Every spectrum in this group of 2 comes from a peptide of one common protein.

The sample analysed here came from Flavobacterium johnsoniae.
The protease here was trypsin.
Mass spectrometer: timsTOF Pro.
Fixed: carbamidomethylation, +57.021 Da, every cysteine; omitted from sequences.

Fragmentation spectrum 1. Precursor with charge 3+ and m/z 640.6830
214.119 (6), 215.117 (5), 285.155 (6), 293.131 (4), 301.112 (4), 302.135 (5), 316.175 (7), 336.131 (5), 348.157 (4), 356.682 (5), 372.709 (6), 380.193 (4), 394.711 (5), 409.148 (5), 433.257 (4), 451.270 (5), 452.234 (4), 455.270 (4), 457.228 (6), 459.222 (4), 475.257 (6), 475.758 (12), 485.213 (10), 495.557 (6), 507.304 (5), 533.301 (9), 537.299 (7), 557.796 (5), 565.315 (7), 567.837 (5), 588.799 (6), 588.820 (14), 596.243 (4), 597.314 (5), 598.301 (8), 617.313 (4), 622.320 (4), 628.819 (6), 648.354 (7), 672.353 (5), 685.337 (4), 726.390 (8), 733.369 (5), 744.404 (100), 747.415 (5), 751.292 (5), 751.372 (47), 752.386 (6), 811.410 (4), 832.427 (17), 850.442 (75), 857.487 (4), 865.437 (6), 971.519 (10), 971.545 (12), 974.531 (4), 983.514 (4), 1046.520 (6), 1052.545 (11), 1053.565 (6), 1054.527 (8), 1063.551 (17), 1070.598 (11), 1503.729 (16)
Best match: HITVNGEVVNIPSYHLK, 0.99
Assignments:
214.12: int(VN)
301.11: int(NGE)
348.16: int(PSY)
372.71: y6^2+
433.26: b4-H2O
451.27: b4
475.26: b9^2+
485.21: int(PSYH)
565.32: b5
588.82: b11^2+
598.30: int(PSYHL)
672.35: b13-NH3^2+
726.39: y6-H2O
733.37: b7-H2O
744.40: y6
751.37: b7
832.43: b8-H2O
850.44: b8
857.49: y7
971.52: y8
1046.52: b10-NH3
1053.57: y9-NH3
1063.55: b10
1070.60: y9

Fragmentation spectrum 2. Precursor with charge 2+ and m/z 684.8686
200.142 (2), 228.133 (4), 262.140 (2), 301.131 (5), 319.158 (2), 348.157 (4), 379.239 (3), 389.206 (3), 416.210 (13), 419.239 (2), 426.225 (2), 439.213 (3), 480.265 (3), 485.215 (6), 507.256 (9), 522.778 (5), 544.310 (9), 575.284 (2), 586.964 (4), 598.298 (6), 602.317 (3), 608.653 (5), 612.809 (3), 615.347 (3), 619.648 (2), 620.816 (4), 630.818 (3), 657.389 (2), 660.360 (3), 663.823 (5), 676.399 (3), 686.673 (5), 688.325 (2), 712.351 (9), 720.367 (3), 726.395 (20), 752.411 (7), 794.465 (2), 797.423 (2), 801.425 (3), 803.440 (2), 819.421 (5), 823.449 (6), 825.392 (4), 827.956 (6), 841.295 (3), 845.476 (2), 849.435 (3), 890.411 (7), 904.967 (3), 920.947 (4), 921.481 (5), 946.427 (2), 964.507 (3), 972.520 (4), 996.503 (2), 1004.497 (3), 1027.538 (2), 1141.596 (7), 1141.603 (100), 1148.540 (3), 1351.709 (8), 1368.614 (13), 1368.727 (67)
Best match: NIPSYHLKPGDK, 0.99
Assignments:
200.14: a2
228.13: b2
262.14: y2
319.16: y3
348.16: b6-NH3^2+
416.21: y4
485.22: int(PSYH)
522.78: y9^2+
544.31: y5
575.28: b5
598.30: int(PSYHL)
657.39: y6
712.35: b6
726.40: int(PSYHLK)
794.47: y7
1027.54: y9-NH3
1141.60: y10
1368.73: prec

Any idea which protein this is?
Small ribosomal subunit protein uS4 (rpsD, A5FN16).

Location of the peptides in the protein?
HITVNGEVVNIPSYHLK (119-135), NIPSYHLKPGDK (128-139).

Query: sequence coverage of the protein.
They cover 21 of 201 residues (10%).